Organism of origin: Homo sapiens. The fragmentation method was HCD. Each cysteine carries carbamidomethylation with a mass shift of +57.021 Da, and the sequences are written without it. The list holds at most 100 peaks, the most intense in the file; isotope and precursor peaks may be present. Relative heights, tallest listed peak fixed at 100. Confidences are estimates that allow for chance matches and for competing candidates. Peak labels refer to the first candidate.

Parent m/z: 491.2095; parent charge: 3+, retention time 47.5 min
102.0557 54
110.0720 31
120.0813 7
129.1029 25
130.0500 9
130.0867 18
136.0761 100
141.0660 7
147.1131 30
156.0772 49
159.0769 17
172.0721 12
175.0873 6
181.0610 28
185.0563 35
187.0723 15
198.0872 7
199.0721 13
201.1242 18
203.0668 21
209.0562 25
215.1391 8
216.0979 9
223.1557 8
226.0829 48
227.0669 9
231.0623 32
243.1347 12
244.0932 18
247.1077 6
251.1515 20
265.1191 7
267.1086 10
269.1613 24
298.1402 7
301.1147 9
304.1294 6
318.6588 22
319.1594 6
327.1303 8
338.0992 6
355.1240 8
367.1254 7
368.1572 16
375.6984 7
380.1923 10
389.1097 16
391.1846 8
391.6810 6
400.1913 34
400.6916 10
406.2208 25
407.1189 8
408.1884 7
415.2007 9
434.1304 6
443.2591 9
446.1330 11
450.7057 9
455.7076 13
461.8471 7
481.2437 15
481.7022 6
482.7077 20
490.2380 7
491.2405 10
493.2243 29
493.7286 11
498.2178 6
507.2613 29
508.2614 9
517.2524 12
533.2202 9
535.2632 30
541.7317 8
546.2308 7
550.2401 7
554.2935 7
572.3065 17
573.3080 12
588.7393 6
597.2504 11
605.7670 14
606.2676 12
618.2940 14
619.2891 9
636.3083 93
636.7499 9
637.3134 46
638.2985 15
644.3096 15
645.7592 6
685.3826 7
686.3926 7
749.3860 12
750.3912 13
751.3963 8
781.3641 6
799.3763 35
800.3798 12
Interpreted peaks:
m/z 156.0772: y1
m/z 269.1613: y2
m/z 406.2208: y3
m/z 535.2632: y4
m/z 636.3083: y5
m/z 318.6588: y5^2
m/z 799.3763: y6
m/z 400.1913: y6^2
m/z 493.2243: y8^2
m/z 550.2401: y9^2
m/z 244.0932: b2
m/z 251.1515: y2-18
m/z 517.2524: y4-18
m/z 781.3641: y6-18
m/z 391.1846: y6-18^2
m/z 455.7076: y7-18^2
m/z 541.7317: y9-17^2
m/z 605.7670: y10-18^2
m/z 226.0829: b2-18
m/z 227.0669: b2-17
m/z 355.1240: b3-18
m/z 102.0557: a1
m/z 216.0979: a2
m/z 159.0769: int(GE-28)
m/z 172.0721: int(NG)
m/z 187.0723: int(GE)
m/z 247.1077: int(YT-18)
m/z 265.1191: int(YT)
m/z 267.1086: int(EH)
m/z 301.1147: int(ENG)
m/z 368.1572: int(TEH)
m/z 380.1923: int(EHL)
m/z 481.2437: int(TEHL)
m/z 110.0720: immonium H
m/z 136.0761: immonium Y
m/z 319.1594: y5^2 13C
m/z 400.6916: y6^2 13C
m/z 493.7286: y8^2 13C
m/z 606.2676: y10-18^2 13C
m/z 637.3134: y5 13C
m/z 800.3798: y6 13C
First choice: Q[Deamidated]NENGEYTEHLH
Certainty: leaning
Alternative assignments: QN[Deamidated]ENGEYTEHLH - doubtful
The peaks do not settle the modification site.
Protein's organism: Homo sapiens
Precursor neutral mass: 1470.607 Da